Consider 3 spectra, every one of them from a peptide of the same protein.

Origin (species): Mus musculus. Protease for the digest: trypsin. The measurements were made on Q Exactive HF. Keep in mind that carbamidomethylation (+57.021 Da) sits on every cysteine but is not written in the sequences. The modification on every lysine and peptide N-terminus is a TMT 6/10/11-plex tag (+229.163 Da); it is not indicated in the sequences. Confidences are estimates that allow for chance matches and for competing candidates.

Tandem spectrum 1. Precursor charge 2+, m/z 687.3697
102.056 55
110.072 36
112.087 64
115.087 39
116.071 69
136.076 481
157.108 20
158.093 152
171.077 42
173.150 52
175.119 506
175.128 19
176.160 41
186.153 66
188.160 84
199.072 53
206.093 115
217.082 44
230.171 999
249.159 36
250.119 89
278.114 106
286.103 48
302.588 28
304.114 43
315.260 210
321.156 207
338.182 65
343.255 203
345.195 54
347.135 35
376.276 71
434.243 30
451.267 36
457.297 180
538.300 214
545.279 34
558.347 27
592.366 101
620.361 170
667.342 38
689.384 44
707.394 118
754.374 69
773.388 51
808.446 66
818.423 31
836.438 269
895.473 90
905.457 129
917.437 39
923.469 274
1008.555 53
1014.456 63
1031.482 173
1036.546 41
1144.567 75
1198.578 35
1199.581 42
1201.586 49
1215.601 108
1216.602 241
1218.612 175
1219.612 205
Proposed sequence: INYSESLYR, 0.99
Fragment annotation: 102.056 (E immonium) | 112.087 (R-NH3 immonium) | 136.076 (Y immonium) | 157.108 (y(1)-H2O) | 158.093 (y(1)-NH3) | 175.119 (y(1)) | 199.072 (int SE-H2O) | 217.082 (int SE) | 230.171 (cleaved tag) | 250.119 (int NY-CO) | 278.114 (int NY) | 286.103 (int SES-H2O) | 304.114 (int SES) | 315.260 (a(1)) | 321.156 (y(2)-NH3) | 338.182 (y(2)) | 343.255 (b(1)) | 434.243 (y(3)-NH3) | 451.267 (y(3)) | 457.297 (b(2)) | 538.300 (y(4)) | 592.366 (a(3)) | 620.361 (b(3)) | 667.342 (y(5)) | 689.384 (b(4)-H2O) | 707.394 (b(4)) | 754.374 (y(6)) | 808.446 (a(5)) | 818.423 (b(5)-H2O) | 836.438 (b(5)) | 895.473 (a(6)) | 905.457 (b(6)-H2O) | 917.437 (y(7)) | 923.469 (b(6)) | 1008.555 (a(7)) | 1014.456 (y(8)-NH3) | 1031.482 (y(8)) | 1036.546 (b(7))

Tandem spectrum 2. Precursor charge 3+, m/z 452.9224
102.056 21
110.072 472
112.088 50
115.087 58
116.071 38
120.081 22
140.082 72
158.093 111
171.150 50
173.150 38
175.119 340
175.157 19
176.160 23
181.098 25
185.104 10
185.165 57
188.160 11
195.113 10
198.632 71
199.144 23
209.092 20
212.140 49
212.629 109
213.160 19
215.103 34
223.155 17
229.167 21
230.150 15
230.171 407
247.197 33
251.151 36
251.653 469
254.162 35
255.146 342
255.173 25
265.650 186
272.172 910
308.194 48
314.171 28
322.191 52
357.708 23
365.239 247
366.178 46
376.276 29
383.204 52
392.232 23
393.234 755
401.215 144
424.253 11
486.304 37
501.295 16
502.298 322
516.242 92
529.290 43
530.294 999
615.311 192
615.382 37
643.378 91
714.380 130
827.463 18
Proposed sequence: YHLVVDEPR, 0.99
Fragment annotation: 102.056 (E immonium) | 110.072 (H immonium) | 112.088 (R-NH3 immonium) | 158.093 (y(1)-NH3) | 171.150 (int VV-CO) | 175.119 (y(1)) | 185.165 (int LV-CO) | 199.144 (int VV) | 213.160 (int LV) | 215.103 (int VD) | 223.155 (int HL-CO) | 230.171 (cleaved tag) | 251.151 (int HL) | 254.162 (y(2)-H2O) | 255.146 (y(2)-NH3) | 265.650 (b(2)²⁺) | 272.172 (y(2)) | 314.171 (int VVD) | 322.191 (b(3)²⁺) | 365.239 (a(1)) | 383.204 (y(3)-H2O) | 393.234 (b(1)) | 401.215 (y(3)) | 502.298 (a(2)) | 516.242 (y(4)) | 530.294 (b(2)) | 615.311 (y(5)) | 615.382 (a(3)) | 643.378 (b(3)) | 714.380 (y(6)) | 827.463 (y(7))

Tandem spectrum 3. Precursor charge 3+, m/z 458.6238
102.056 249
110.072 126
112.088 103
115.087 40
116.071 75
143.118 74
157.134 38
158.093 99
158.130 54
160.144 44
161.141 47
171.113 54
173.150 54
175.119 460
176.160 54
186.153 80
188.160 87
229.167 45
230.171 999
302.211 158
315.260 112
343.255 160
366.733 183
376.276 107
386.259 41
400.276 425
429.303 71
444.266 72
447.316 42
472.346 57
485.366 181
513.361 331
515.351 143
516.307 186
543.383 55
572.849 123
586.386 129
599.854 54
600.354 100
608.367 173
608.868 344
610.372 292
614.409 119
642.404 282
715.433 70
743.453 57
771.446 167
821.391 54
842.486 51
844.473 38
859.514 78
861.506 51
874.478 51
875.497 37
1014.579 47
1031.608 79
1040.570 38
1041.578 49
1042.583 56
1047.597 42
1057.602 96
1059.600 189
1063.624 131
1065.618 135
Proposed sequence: LGLEEAKR, 0.99
Fragment annotation: 102.056 (E immonium) | 112.088 (R-NH3 immonium) | 143.118 (int GL-CO) | 158.093 (y(1)-NH3) | 171.113 (int GL) | 175.119 (y(1)) | 230.171 (cleaved tag) | 302.211 (y(3)²⁺) | 315.260 (a(1)) | 343.255 (b(1)) | 366.733 (y(4)²⁺) | 400.276 (b(2)) | 429.303 (int AK) | 485.366 (a(3)) | 513.361 (b(3)) | 515.351 (y(2)-NH3) | 516.307 (y(7)²⁺) | 586.386 (y(3)-NH3) | 614.409 (a(4)) | 642.404 (b(4)) | 715.433 (y(4)-NH3) | 743.453 (a(5)) | 771.446 (b(5)) | 842.486 (b(6)) | 844.473 (y(5)-NH3) | 861.506 (y(5)) | 1014.579 (y(7)-NH3) | 1031.608 (y(7))

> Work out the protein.
Nebulin (Neb, A0A571BF58).